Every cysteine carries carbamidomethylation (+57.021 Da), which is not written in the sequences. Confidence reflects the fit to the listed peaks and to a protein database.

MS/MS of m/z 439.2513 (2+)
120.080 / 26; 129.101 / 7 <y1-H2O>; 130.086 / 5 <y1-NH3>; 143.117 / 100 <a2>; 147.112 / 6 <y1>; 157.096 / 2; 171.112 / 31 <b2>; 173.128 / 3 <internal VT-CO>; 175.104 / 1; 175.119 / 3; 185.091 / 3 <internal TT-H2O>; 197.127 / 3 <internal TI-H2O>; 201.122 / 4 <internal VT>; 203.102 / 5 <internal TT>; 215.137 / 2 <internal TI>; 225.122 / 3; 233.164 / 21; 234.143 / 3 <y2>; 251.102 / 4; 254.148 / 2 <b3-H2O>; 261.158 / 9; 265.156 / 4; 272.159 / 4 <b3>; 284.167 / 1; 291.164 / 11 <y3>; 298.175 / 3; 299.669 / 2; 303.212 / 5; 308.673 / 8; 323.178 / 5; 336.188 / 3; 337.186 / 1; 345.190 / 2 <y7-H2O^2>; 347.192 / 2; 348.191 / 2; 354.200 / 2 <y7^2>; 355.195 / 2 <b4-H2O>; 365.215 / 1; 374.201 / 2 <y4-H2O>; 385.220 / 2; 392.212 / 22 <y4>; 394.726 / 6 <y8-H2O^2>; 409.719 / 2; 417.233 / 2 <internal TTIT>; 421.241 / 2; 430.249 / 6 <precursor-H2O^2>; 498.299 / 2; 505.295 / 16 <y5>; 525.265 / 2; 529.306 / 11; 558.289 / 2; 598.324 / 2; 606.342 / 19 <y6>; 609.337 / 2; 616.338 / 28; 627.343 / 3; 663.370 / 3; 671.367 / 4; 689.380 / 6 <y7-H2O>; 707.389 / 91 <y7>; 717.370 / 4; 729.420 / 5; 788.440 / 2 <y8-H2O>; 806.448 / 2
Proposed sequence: AVTTITGSK (0.99)
Mods: none
Chemical formula: C37H68N10O14
Theoretical neutral mass: 876.4916 Da
Matched intensity: 67%
Bonds covered: 7 of 8
Protein: Mitochondrial prohibitin complex protein 1 (phb-1, Q9BKU4)
Precursor neutral mass: 876.488 Da

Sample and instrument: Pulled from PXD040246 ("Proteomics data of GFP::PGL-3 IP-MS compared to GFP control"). The sample derives from Caenorhabditis elegans. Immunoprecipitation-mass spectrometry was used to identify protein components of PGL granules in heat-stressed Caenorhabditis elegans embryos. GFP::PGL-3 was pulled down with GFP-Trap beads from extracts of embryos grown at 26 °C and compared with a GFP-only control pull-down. Sample conditions: material: embryos; treatment: heat stress (26 °C); extract: GFP-Trap immunoprecipitation. The proteins underwent trypsin digestion. Note that the data were acquired on Orbitrap Exploris 480 with HCD fragmentation.